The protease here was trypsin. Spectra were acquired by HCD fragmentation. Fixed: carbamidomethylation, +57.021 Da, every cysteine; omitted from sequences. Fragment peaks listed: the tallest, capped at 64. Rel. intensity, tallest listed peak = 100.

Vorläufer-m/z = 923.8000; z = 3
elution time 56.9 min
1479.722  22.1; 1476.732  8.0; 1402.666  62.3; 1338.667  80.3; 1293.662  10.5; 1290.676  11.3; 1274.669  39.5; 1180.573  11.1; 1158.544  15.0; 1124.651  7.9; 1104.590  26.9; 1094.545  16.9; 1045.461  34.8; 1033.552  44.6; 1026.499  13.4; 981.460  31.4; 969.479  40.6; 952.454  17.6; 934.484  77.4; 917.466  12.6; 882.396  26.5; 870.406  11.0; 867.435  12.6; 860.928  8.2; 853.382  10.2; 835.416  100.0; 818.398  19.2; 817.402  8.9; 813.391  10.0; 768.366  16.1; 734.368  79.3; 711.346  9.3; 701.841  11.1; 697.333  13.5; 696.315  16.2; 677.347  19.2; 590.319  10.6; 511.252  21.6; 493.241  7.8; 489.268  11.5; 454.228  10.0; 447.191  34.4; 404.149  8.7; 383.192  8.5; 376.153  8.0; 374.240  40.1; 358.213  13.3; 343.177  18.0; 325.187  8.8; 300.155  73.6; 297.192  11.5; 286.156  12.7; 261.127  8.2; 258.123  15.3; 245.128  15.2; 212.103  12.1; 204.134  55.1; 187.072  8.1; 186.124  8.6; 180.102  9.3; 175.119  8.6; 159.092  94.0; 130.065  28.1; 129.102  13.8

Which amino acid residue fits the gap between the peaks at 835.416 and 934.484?
The peaks are 99.068 apart, matching valine (V) with residue mass 99.068.

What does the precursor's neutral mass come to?
2768.378 Da, which is the difference m/z − 1.00728 multiplied by 3.

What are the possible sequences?
  VWGVGNEAGVGPGLGEWAVVTGSTDGIGK (very high, 99%)

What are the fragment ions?
129.102 y1-H2O+; 159.092 immonium W; 186.124 y2-H2O+; 187.072 int(GE); 204.134 y2+; 212.103 int(GPG); 258.123 int(WA); 286.156 b2+; 300.155 int(LGE); 325.187 int(GPGL); 343.177 b3+; 374.240 y4+; 454.228 int(PGLGE); 489.268 y5+; 590.319 y6+; 677.347 y7+; 701.841 y14-NH3++; 734.368 y8+; 813.391 b8+; 817.402 y9-H2O+; 835.416 y9+; 853.382 b9-NH3+; 870.406 b9+; 917.466 y10-NH3+; 934.484 y10+; 952.454 b10-NH3+; 969.479 b10+; 1026.499 b11+; 1033.552 y11+; 1104.590 y12+; 1180.573 b13+; 1290.676 y13+; 1293.662 b14+; 1476.732 y15+; 1479.722 b16+

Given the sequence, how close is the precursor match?
The calculated m/z equals 923.7996; accordingly, the error equals +0.4 ppm.

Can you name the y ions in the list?
y2, y4, y5, y6, y7, y8, y9, y10, y11, y12, y13 and y15.

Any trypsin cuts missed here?
The peptide contains none.